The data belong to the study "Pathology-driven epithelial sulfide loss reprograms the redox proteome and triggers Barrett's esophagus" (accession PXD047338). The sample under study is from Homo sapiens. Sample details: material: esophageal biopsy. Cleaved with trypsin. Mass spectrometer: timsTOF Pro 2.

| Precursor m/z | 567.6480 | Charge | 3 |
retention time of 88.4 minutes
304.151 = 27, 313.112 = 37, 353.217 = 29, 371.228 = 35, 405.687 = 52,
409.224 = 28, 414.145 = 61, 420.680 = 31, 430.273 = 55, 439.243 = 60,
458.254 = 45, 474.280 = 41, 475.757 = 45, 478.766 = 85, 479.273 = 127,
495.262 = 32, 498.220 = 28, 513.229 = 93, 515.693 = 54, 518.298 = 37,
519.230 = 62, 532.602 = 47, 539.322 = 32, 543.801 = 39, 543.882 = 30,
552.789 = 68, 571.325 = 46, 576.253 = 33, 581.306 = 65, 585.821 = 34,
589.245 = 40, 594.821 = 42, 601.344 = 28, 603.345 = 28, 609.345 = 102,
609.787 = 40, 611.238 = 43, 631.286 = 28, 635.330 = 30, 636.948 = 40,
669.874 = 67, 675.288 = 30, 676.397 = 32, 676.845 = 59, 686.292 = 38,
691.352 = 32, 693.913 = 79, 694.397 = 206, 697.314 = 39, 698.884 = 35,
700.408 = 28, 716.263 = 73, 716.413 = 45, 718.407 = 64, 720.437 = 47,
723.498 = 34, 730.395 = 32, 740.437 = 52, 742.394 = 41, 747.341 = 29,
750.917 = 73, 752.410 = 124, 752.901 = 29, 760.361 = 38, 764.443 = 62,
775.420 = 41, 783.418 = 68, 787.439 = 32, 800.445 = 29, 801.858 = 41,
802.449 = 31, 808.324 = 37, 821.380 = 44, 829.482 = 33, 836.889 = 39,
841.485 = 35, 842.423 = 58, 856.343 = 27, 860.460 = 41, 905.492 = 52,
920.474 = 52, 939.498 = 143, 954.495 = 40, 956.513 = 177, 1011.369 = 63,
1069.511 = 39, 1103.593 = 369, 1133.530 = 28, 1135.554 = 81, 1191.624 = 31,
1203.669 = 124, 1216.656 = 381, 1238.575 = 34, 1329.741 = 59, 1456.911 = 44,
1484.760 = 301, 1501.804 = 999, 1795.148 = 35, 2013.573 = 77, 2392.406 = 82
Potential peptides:
1) SINGILFPGGSVDLRR, probability 90%
Calculated mass: 1699.9370 Da
Matched intensity: 19%
Backbone bonds with an ion: 7 of 15
Source protein: Gamma-glutamyl hydrolase (GGH, Q92820)
Position in protein: 89-104
Taxon: Homo sapiens
Neutral mass: 1699.922 Da
Order not fixed by the main ion series: S1-I2, N3-G4, P8-G9, S11-R16
Interpreted peaks:
y9++	478.766
y14-NH3++	742.394
y14++	750.917
y7	802.449
b10-NH3	939.498
b10	956.513
y10	1103.593
y11	1216.656
y12	1329.741